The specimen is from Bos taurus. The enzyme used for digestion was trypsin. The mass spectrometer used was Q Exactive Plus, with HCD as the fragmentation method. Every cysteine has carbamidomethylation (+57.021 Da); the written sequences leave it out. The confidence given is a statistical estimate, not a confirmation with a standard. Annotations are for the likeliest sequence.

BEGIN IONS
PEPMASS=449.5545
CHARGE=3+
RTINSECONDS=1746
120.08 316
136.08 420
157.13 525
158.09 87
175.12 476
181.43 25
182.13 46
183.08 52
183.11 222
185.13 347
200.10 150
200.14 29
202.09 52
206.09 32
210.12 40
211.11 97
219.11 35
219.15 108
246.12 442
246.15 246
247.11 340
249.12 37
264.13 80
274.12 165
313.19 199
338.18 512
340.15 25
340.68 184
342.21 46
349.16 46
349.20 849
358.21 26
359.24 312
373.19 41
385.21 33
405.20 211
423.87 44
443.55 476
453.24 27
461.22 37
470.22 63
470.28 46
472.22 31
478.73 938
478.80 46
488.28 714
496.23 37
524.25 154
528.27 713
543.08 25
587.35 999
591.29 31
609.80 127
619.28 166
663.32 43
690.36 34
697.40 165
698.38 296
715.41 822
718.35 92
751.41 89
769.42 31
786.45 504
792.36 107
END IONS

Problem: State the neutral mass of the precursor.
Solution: 1345.642 Da, the result of (m/z minus 1.00728) times 3.

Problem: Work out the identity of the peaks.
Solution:
* 175.12 = y1
* 338.18 = y2
* 524.25 = y4
* 340.68 = y5++
* 405.20 = y6++
* 478.73 = y7++
* 528.27 = y8++
* 609.80 = y9++
* 158.09 = y1-NH3
* 663.32 = y5-NH3
* 792.36 = y6-NH3
* 470.22 = y7-NH3++
* 274.12 = b2-H2O
* 373.19 = b3-H2O
* 496.23 = b8-H2O++
* 264.13 = a2
* 443.55 = prec-H2O+++
* 472.22 = int(ERGE)
* 120.08 = immonium F
* 136.08 = immonium Y

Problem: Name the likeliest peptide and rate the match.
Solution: QYVFERGEYR 0.99
Likely interfering peptide: LAQVELAR/2 at m/z 450.27, with b2 185.13, y2 246.15, b3 313.19, y3 359.24, y4 488.28, y5 587.35, y6 715.41, y7 786.45